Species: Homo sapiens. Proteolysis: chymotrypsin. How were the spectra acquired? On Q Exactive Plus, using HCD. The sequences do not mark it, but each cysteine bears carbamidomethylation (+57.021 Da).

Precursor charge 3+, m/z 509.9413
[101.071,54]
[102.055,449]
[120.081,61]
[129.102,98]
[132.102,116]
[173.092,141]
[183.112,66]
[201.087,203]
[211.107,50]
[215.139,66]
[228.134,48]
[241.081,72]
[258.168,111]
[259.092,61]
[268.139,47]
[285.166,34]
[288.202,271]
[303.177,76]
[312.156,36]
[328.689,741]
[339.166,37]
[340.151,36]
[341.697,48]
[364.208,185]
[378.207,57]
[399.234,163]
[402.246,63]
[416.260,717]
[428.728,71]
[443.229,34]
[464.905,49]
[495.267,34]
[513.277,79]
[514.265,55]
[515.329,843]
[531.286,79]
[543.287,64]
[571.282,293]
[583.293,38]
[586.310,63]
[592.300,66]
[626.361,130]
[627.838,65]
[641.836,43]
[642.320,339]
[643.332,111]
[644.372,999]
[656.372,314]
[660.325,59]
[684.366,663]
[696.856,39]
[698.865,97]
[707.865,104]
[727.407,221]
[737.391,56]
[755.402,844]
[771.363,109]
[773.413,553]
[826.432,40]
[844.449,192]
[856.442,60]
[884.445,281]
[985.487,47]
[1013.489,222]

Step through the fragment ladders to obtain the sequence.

The precursor's neutral mass is 1526.802 Da, given m/z 509.9413 and charge 3+.

Start at 19.018 (water plus a proton) and follow the y series from the C-terminus:
y1 132.102: +113.084 = L/I
y2 288.202: +156.100 = R
y3 416.260: +128.058 = Q
y4 515.329: +99.069 = V
y5 644.372: +129.043 = E
y6 773.413: +129.041 = E
y7 844.449: +71.036 = A
Mass difference, last y ion to MH+: 683.36 = an unresolved gap

b-ion series, N-terminus onward, starting at 1.007 (a proton):
b? 399.234: +398.227 = an unresolved gap
b? 514.265: +115.031 = D
b? 571.282: +57.017 = G
b? 684.366: +113.084 = L/I
b? 755.402: +71.036 = A
b? 884.445: +129.043 = E
b? 1013.489: +129.044 = E

Partial sequence: {398.227}DGLAEEVQRL. Leu and Ile weigh the same, so both are written L.

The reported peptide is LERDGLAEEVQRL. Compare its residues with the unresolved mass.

398.227: LER, 398.228 by calculation
Total: 1526.805 Da calculated, 1526.802 Da from the precursor.

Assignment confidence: 99%
Peaks accounted for: 101.071 Q immonium | 102.055 E immonium | 132.102 y1 | 173.092 internal-AE-CO | 201.087 internal-AE | 215.139 a2 | 228.134 internal-VQ | 241.081 internal-EE-H2O | 258.168 y4 2+ | 259.092 internal-EE | 285.166 internal-QR | 288.202 y2 | 378.207 b7 2+ | 399.234 b3 | 416.260 y3 | 513.277 internal-EVQR | 514.265 b4 | 515.329 y4 | 543.287 a5 | 571.282 b5 | 626.361 y5-H2O | 644.372 y5 | 656.372 a6 | 684.366 b6 | 698.865 b12 2+ | 707.865 y12 2+ | 727.407 a7 | 737.391 b7-H2O | 755.402 b7 | 773.413 y6 | 826.432 y7-H2O | 844.449 y7 | 884.445 b8 | 985.487 a9 | 1013.489 b9